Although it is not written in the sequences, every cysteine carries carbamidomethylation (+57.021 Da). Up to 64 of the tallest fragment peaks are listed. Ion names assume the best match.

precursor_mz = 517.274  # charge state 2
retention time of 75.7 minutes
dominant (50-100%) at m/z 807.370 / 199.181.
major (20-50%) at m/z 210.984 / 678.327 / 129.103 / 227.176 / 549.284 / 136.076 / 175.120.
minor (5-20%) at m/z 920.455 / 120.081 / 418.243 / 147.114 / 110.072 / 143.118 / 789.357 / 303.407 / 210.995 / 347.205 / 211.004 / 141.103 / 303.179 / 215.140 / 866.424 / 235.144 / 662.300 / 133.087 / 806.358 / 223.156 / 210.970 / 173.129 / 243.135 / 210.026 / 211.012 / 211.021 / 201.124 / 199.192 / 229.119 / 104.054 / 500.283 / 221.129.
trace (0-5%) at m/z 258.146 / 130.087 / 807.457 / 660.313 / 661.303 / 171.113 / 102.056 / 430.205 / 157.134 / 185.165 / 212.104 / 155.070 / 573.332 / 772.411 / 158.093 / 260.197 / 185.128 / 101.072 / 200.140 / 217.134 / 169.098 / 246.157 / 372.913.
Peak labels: 175.12 y1; 246.16 y2; 347.21 y3; 418.24 y4; 549.28 y5; 678.33 y6; 807.37 y7; 920.46 y8; 227.18 b2; 158.09 y1-17; 660.31 y6-18; 661.30 y6-17; 789.36 y7-18; 199.18 a2; 215.14 int. LE-28; 243.14 int. LE; 102.06 E immonium; 104.05 M immonium
Top candidate: LLEEMATAR
Probability: 0.99
Modifications: none
Elemental formula: C43H76N12O15S
Protein match: Mitochondrial ribonuclease P catalytic subunit (mldr, Q9W413)
Taxon: Drosophila melanogaster

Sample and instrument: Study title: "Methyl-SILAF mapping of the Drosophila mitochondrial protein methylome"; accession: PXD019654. The sample was obtained from Drosophila melanogaster. Proteins were proteolysed with trypsin. Fragmentation was carried out by HCD.